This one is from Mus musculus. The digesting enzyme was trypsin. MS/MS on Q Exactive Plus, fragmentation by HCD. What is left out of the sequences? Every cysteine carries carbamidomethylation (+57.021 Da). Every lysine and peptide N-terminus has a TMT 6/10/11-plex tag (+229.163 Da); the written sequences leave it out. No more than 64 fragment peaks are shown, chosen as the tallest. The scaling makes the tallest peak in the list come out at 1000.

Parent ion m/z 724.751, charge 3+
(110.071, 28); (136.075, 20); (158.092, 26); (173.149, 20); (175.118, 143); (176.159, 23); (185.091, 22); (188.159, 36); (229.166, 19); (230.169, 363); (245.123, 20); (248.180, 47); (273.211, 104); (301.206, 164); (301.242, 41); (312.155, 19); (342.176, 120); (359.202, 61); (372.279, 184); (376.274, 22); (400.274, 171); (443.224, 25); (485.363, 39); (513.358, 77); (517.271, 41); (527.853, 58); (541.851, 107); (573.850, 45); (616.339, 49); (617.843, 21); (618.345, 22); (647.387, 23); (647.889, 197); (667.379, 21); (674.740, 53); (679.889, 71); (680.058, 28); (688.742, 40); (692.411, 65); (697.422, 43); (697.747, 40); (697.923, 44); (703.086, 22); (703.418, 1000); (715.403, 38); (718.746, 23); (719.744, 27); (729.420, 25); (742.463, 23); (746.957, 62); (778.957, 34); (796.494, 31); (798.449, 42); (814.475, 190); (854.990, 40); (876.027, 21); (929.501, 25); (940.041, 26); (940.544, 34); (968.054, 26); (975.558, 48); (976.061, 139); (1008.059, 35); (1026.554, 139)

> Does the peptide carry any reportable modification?
Yes, this peptide carries oxidation on M4.

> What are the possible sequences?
{"AVLM(ox)EKPDVVVGTPSR": "99%"}

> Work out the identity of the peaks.
precursor-CH4SO+++ at 703.418; whole tag at 230.169; y8 at 814.475; a2 at 372.279; b2 at 400.274; b1 at 301.206; y1 at 175.118; y10 at 1026.554; y3-NH3 at 342.176; a1 at 273.211; b3 at 513.358; b8++ at 679.889; y11++ at 692.411; y3 at 359.202; y6 at 616.339; b6++ at 573.850; y5 at 517.271; a3 at 485.363; y7 at 715.403; b10++ at 778.957; y1-NH3 at 158.092; y4-NH3 at 443.224; b9++ at 729.420; y9 at 929.501; precursor-H2O+++ at 718.746; y2-NH3 at 245.123; internal PDV at 312.155

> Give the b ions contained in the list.
b1, b2, b3, b6, b8, b9 and b10.